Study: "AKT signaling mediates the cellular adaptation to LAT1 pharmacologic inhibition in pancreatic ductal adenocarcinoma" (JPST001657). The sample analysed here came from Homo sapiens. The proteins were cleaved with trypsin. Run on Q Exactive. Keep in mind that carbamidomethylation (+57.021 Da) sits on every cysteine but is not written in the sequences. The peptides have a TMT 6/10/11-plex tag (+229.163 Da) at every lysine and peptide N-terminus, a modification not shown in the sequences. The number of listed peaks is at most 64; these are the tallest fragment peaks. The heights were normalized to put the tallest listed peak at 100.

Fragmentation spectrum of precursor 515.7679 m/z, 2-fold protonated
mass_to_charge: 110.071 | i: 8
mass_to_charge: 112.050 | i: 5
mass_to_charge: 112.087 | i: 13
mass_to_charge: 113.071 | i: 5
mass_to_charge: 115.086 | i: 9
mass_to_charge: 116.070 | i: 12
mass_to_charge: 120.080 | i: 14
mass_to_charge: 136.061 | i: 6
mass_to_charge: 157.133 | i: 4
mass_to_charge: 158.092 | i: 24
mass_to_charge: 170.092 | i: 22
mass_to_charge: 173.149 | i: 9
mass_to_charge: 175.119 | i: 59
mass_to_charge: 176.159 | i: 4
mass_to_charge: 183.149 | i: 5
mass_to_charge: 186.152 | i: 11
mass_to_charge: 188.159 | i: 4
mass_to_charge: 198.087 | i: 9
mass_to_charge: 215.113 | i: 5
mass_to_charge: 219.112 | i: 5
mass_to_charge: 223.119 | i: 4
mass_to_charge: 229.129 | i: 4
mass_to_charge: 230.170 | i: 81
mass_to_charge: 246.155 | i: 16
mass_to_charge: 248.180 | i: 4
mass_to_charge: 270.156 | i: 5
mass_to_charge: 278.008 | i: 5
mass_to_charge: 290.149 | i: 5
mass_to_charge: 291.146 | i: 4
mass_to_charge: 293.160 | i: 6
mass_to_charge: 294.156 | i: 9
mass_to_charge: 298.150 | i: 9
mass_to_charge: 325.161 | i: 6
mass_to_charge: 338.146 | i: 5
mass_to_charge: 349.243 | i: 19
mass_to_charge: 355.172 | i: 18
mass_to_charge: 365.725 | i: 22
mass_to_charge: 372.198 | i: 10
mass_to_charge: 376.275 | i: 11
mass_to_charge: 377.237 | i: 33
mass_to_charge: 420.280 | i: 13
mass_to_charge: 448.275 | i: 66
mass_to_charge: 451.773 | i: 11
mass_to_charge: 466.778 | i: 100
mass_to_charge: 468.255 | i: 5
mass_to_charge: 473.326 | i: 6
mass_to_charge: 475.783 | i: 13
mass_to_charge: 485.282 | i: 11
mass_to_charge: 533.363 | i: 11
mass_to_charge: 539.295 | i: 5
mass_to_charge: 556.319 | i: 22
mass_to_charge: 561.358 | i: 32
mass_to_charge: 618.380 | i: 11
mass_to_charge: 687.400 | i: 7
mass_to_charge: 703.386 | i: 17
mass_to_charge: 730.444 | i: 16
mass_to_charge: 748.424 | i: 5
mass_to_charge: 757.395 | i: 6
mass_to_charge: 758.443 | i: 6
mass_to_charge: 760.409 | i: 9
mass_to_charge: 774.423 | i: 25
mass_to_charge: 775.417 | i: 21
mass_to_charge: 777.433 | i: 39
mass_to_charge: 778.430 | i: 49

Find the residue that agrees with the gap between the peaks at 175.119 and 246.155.
The interval measures 71.036 and matches alanine (A), residue mass 71.037.

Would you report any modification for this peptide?
Yes. Modification(s): phosphorylation on S5.

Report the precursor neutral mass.
Computed: 1029.521 Da. Method: (m/z − 1.00728) × 2.

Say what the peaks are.
y1+ +R at 175.119; y2+ +A at 246.155; b1+ +F at 377.237; b2+ +A at 448.275; b3+ +I at 561.358; b4+ +G at 618.380; y1-NH3+ at 158.092; y2-NH3+ at 229.129; y4-H3PO4+ at 372.198; y5-H3PO4+ at 485.282; y6-H3PO4+ at 556.319; b5-H3PO4+ at 687.400; b6-H3PO4+ at 758.443; a1+ at 349.243; a2+ at 420.280; a3+ at 533.363; precursor-H3PO4++ at 466.778; imm(R-NH3) at 112.087; imm(F) at 120.080; tag ion at 230.170

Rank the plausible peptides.
* FAIGS[Phospho]AR, probability 99%

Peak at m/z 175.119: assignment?
m/z 175.119 is assigned as y1+, that is, the last residue (R), charge 1+.

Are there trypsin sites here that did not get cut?
The peptide contains none.

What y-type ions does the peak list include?
y1 and y2.